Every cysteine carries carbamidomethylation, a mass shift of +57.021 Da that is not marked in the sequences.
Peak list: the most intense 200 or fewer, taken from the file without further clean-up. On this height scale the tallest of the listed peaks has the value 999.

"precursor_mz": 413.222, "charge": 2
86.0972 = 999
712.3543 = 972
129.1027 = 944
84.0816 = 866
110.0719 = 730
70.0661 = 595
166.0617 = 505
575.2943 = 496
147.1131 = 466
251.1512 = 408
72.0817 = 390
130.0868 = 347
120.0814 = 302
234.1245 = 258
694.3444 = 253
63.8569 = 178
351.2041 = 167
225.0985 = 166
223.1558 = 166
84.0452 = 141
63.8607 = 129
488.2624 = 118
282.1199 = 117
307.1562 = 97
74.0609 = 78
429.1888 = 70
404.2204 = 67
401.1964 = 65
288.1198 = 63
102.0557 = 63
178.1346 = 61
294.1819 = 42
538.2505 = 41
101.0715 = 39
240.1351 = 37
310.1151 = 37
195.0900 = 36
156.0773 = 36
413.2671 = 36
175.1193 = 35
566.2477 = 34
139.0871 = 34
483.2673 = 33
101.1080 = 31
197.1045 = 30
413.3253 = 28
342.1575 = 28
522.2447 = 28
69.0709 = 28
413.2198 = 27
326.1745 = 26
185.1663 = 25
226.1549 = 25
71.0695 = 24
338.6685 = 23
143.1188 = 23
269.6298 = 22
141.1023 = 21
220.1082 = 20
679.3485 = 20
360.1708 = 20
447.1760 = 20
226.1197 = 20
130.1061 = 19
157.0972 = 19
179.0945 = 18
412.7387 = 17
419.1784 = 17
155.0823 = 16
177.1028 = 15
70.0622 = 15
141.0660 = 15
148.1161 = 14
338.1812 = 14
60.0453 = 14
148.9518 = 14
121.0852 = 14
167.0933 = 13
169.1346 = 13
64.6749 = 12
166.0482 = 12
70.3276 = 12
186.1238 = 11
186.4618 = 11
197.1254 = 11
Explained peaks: 147.1131 y(1), 294.1819 y(2), 351.2041 y(3), 488.2624 y(4), 575.2943 y(5), 712.3543 y(6), 251.1512 b(2), 338.1812 b(3), 129.1027 y(1)-H2O, 130.0868 y(1)-NH3, 694.3444 y(6)-H2O, 223.1558 a(2), 404.2204 prec-H2O++, 413.2198 prec++, 167.0933 int(HG-CO), 195.0900 int(HG), 197.1045 int(HS-CO), 225.0985 int(HS), 282.1199 int(SHG), 342.1575 int(HGF), 419.1784 int(HSHG), 429.1888 int(SHGF), 60.0453 immonium S, 84.0816 immonium K-NH3, 86.0972 immonium L/I, 101.1080 immonium K, 110.0719 immonium H, 120.0814 immonium F, 121.0852 immonium F isotope, 130.1061 y(1)-H2O isotope, 148.1161 y(1) isotope
Peptide: IHSHGFK [very strong]
Mods: none | Formula: C38H56N12O9 | Share of listed intensity explained: 69% | Source protein: Fibronectin type-III domain-containing protein 3A (Fndc3a, Q8BX90) | Location: 576-582 | Species: Mus musculus | Neutral mass: 824.429 Da | Order taken from the database: none

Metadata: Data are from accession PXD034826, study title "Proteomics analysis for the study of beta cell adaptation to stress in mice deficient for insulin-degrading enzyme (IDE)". Origin (species): Mus musculus. Sample details: strain: NOD; material: pancreatic islets. Enzyme used for proteolysis: trypsin. The measurements were made on timsTOF. The peak lists were processed by MaxQuant, which moves fragments of known charge to their 1+ m/z.